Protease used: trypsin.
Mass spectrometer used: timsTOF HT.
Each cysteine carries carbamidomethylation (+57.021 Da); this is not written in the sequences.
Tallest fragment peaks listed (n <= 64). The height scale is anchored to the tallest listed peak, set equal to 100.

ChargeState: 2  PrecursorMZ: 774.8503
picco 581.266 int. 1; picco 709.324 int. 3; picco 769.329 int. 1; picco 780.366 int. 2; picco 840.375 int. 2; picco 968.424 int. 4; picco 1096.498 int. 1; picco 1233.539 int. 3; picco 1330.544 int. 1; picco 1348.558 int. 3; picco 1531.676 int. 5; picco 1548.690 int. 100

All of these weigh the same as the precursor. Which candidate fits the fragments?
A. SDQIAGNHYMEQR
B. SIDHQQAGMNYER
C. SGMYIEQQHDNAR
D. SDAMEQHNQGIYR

B
Matched b and y fragment ions: 0 for A, 9 for B, 0 for C and 0 for D.

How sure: 99%
Peak assignments:
ion	m/z
b5	581.27
b6	709.32
y6	769.33
b7	780.37
y7	840.38
b9	968.42
y9	1096.50
y10	1233.54
y11-H2O	1330.54
y11	1348.56
precursor	1548.69